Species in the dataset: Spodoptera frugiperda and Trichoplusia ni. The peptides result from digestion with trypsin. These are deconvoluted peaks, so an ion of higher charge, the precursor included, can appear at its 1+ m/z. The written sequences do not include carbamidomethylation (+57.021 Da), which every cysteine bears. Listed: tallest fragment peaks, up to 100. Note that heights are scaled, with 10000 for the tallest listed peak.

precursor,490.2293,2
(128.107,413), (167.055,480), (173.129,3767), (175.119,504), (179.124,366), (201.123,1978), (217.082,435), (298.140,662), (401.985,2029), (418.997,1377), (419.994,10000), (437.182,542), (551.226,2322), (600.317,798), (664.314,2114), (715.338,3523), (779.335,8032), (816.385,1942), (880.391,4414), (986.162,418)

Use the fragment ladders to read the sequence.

The precursor m/z of 490.2293 at charge 2+ translates to a neutral mass of 978.444 Da.

y series from the C-terminal end, starting value H2O + H+ (19.018):
y1 175.119: +156.101 = R
y3 437.182: +262.063 = possibly D + M(+15.99), or M + M
y4 551.226: +114.044 = N
y5 664.314: +113.088 = L/I
y6 779.335: +115.021 = D
y7 880.391: +101.056 = T
MH+ minus the last y ion: 99.06 = V

That gives VTDLN(262.063 Da)R; these steps do not settle the rest. I and L are not distinguished.

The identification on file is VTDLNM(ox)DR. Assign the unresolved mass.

The gap of 262.063 is M(ox)D, calculated 262.062.
Peptide mass: 978.444 Da (calculated).

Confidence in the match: 99%
Fragment assignments: 175.119 = y1 | 437.182 = y3 | 551.226 = y4 | 664.314 = y5 | 779.335 = y6 | 880.391 = y7 | 201.123 = b2 | 715.338 = y6-CH4SO | 816.385 = y7-CH4SO | 298.140 = b3-H2O | 173.129 = a2 | 217.082 = internal-TD